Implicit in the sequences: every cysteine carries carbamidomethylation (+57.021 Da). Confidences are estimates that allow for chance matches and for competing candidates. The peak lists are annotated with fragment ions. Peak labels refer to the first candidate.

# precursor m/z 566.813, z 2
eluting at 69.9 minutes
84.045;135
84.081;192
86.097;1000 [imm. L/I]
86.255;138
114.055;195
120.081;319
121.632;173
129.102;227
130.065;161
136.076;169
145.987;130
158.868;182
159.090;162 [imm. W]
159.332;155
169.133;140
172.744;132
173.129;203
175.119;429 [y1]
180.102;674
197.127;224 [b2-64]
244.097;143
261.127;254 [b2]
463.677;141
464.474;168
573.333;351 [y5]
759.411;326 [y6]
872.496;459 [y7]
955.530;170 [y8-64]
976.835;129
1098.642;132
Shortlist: {"IM[Oxidation]LWVALDR": "99%"}
Calculated monoisotopic mass: 1131.6111 Da; Backbone bonds with an ion: 4 of 8; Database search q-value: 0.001; Species: Aspergillus brasiliensis; Observed mass: 1131.611 Da; Order not fixed by the main ion series: I1-M2, V5-D8

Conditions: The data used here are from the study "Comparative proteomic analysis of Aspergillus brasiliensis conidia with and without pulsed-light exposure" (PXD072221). The specimen is from Aspergillus brasiliensis CBS 101740. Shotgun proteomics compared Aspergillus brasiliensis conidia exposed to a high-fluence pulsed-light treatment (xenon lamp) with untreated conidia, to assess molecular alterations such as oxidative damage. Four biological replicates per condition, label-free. Conditions of this sample: strain: CBS 101740; material: conidia; treatment: untreated control; dose: 0 J/cm2. Proteolysis was carried out with trypsin. The peptides were measured on Q Exactive HF.